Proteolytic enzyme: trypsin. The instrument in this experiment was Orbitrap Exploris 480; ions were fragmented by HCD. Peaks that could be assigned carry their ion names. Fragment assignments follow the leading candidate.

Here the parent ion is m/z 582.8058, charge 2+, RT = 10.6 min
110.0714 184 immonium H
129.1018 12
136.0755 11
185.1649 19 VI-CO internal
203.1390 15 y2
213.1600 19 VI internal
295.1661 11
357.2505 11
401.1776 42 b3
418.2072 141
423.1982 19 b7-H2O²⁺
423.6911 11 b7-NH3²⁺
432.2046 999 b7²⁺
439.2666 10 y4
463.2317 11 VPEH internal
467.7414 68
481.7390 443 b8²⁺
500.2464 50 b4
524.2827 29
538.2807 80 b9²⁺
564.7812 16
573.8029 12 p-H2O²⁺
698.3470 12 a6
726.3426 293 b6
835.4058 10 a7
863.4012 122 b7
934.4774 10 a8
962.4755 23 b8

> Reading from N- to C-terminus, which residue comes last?
That is alanine (A).

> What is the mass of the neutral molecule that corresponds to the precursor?
Evaluating 2 × (m/z − 1.00728) gives 1163.597 Da.

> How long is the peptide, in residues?
It has 10 residues.

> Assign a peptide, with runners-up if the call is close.
1. REDVPEHVIA: very high, 99%

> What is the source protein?
Elongation factor Ts (tsf, A0A1M4URF4, Desulfofundulus australicus), residues 112 to 121; it is shared, with other genes numbering 1.

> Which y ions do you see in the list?
y2 and y4.

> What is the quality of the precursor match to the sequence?
From the calculated m/z, 582.8040, an error of +3.1 ppm follows.